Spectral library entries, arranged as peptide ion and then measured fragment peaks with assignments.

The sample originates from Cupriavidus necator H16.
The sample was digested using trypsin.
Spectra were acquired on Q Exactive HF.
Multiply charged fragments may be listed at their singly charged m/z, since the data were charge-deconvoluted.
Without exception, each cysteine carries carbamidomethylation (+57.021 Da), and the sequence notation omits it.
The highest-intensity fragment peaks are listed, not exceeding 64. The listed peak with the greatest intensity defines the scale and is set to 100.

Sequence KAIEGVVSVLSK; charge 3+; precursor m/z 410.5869
102.055=20.4 = Imm-E; 110.072=39.2; 117.137=4.8; 120.081=51.8; 129.102=100.0 = y1-H2O;
130.050=4.7; 130.086=36.4 = y1-NH3; 136.076=41.4; 141.102=14.0; 147.113=61.2 = y1;
155.082=7.4; 157.133=7.1; 159.113=50.3; 162.092=12.9; 172.144=8.3 = a2;
173.092=11.2; 173.128=8.4; 183.112=9.8 = b2-NH3; 183.150=5.0; 185.165=7.1;
187.071=7.3; 187.108=39.7; 187.123=8.4; 195.115=5.1; 201.088=7.5;
201.124=10.5; 210.031=9.1; 210.055=32.1; 215.117=13.3; 215.139=7.6 = y4-NH3^2;
216.135=18.1 = y2-H2O; 223.155=6.4; 233.129=38.9; 234.145=91.0 = y2; 240.134=9.8;
246.125=5.2; 247.108=24.2; 251.151=12.4; 258.145=17.6; 268.167=13.8 = int. VVS-H2O;
274.117=8.4; 276.156=16.3; 286.141=5.2 = int. EGV; 286.176=9.4 = int. VVS; 300.191=10.5 = int. SVL;
313.222=7.5 = b3; 347.230=56.7 = y3; 368.193=6.8; 386.206=5.8; 387.223=5.2 = int. SVLS;
397.258=7.1; 399.225=5.5 = int. IEGV; 432.242=8.1; 446.298=10.4 = y4; 474.200=6.9;
481.276=11.5 = b5-H2O; 499.288=32.1 = b5; 533.331=60.3 = y5; 561.288=16.4; 570.365=6.7 = a6;
580.342=9.1 = b6-H2O; 598.357=52.1 = b6; 632.396=18.5 = y6; 668.079=5.1
Estimated confidence: 0.99

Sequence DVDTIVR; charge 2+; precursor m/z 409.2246
101.071=6.4; 114.739=1.5; 116.072=1.4; 127.087=11.2; 127.360=1.2;
129.066=3.0; 129.102=2.5; 142.087=13.3; 142.097=2.2; 144.065=1.4;
147.113=2.5; 158.093=2.3 = y1-NH3; 159.205=1.4; 159.222=1.4; 169.097=7.4;
170.081=2.5; 172.076=1.4; 175.119=16.7 = y1; 187.108=100.0 = a2; 210.591=5.4;
210.615=2.2; 215.103=8.6 = b2; 215.138=2.1 = int. TI; 217.082=2.7 = int. DT; 257.161=7.3 = y2-NH3;
260.197=2.5; 274.188=4.1 = y2; 312.156=3.1 = int. DTI-H2O; 330.167=1.5 = int. DTI; 387.271=5.0 = y3;
485.059=1.5; 488.319=14.2 = y4; 575.307=2.0; 585.333=2.6 = y5-H2O; 603.346=33.7 = y5;
639.758=1.4
Estimated confidence: 0.98

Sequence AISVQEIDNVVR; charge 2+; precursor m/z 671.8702
101.072=14.8 = Imm-Q; 102.055=3.3 = Imm-E; 110.072=5.3; 112.088=2.4 = Imm-R-NH3; 114.092=4.7;
116.072=2.6; 116.377=2.1; 117.102=4.0; 120.081=12.1; 129.066=2.5;
129.103=16.3; 130.086=3.4; 136.075=3.2; 141.102=3.7; 143.118=2.6;
147.113=3.6; 157.134=100.0 = a2; 158.092=2.6 = y1-NH3; 159.092=4.5; 159.113=46.7 = int. SV-CO;
174.124=2.8; 175.119=29.6 = y1; 183.113=4.9 = int. IS-H2O; 185.129=52.6 = b2; 187.108=17.1 = int. SV;
201.123=6.6 = int. IS; 210.159=5.7; 210.184=12.8; 211.108=3.3; 213.020=2.3;
213.087=3.2; 228.134=6.5 = int. VQ; 229.118=3.4 = int. ID; 249.099=4.7; 254.150=42.9 = b3-H2O;
257.162=2.3 = y2-NH3; 258.107=7.0 = int. QE; 272.161=21.7 = b3; 274.188=9.8 = y2; 313.188=3.0 = int. NVV;
315.166=5.3 = int. SVQ; 325.225=4.5; 353.218=7.0 = b4-H2O; 444.209=3.5 = int. SVQE; 487.300=28.0 = y4;
602.325=21.5 = y5; 715.412=20.3 = y6; 844.453=34.4 = y7; 954.505=5.1 = y8-H2O; 955.498=13.1;
972.515=39.3 = y8; 1071.574=11.5 = y9; 1140.601=3.9 = y10-H2O; 1158.608=33.9 = y10
Estimated confidence: 0.99